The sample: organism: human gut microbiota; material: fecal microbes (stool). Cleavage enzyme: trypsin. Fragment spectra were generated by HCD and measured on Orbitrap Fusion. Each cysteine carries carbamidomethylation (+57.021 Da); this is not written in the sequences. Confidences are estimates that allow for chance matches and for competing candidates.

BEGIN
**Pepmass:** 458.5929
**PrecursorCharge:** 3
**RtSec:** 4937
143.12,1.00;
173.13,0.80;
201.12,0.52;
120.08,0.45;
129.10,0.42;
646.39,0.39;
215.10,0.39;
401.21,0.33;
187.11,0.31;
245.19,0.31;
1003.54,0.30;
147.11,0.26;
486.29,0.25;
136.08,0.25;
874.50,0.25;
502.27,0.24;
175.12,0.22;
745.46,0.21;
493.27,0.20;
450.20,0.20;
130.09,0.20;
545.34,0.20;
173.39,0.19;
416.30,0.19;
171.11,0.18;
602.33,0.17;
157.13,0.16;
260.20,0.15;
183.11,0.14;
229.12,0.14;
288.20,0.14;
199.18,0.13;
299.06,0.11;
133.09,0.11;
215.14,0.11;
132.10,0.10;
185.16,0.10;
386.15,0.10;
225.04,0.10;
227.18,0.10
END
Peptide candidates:
1. GLTVEEVTELRK [very strong, 99%]
Formula: C59H104N16O21 | Intensity explained: 42% | Cleavages seen: 8 of 11 | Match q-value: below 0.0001 | Observed mass: 1372.757 Da | Residues whose order the peaks leave open: G1-L2, T3-V4, L10-R11
Fragment annotation: y1 = 147.11, y3 = 416.30, y4 = 545.34, y5 = 646.39, y6 = 745.46, y7 = 874.50, y8 = 1003.54, y8²⁺ = 502.27, y10²⁺ = 602.33, b2 = 171.11, y1-H2O = 129.10, y1-NH3 = 130.09, y8-H2O²⁺ = 493.27, a2 = 143.12